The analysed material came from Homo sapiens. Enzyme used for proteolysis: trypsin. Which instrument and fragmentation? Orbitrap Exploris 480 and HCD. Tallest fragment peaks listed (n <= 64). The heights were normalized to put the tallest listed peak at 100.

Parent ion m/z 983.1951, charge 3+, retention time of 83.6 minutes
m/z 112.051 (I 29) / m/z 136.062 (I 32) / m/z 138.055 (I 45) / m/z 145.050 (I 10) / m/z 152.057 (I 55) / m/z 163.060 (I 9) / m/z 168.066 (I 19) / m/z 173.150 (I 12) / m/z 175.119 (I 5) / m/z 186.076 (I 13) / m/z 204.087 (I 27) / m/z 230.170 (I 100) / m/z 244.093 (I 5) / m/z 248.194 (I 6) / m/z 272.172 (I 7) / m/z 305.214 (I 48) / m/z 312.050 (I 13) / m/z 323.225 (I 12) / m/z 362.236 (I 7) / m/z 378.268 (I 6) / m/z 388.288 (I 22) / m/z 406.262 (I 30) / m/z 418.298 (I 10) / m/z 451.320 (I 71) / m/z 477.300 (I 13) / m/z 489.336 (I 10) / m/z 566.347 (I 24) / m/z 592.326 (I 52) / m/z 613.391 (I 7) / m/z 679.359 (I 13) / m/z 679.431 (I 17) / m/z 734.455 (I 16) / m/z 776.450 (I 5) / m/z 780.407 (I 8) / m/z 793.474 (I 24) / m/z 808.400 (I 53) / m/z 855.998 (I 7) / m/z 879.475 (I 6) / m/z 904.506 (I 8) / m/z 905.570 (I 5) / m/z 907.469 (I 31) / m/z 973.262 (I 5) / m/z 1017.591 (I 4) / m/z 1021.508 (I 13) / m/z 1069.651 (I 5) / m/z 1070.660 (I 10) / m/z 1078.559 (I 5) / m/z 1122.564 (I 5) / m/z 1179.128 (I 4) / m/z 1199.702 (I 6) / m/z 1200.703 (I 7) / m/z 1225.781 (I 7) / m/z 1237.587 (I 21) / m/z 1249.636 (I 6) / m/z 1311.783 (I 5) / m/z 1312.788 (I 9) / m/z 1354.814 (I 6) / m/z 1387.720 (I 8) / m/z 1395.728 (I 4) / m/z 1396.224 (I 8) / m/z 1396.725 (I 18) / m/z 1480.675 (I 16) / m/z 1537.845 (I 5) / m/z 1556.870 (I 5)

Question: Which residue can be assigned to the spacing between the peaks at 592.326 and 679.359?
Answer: A residue mass of 87.032, that of serine (S), matches the observed gap of 87.033.

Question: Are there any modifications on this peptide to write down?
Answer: Modified: yes (a TMTpro tag on the N-terminus, a TMTpro tag on K14 and a TMTpro tag on K18).

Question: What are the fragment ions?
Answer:
- y1+ +K(tmtpro), 451.320
- y2+ +D, 566.347
- y3+ +L, 679.431
- y4+ +N, 793.474
- y5+ +K(tmtpro), 1225.781
- y5++, 613.391
- y6+ +E, 1354.814
- y7++ +I, 734.455
- y9++ +QD, 855.998
- b1+ +(tmtpro)-T, 406.262
- b2+ +A, 477.300
- b3+ +D, 592.326
- b4+ +S, 679.359
- b5+ +E, 808.400
- b6+ +V, 907.469
- b7+ +N, 1021.508
- b8+ +T, 1122.564
- b9+ +D, 1237.587
- b11+ +QD, 1480.675
- y4-NH3+, 776.450
- y10-H2O++, 904.506
- a1+, 378.268
- a5+, 780.407
- a6+, 879.475
- internal-DQ, 244.093
- tag ion, 305.214

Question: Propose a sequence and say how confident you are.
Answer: (tmtpro)-TADSEVNTDQDIEK(tmtpro)NLDK(tmtpro)
P(correct): 0.99
Alternative assignments: none close

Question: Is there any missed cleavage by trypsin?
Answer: The count is 1, after K14.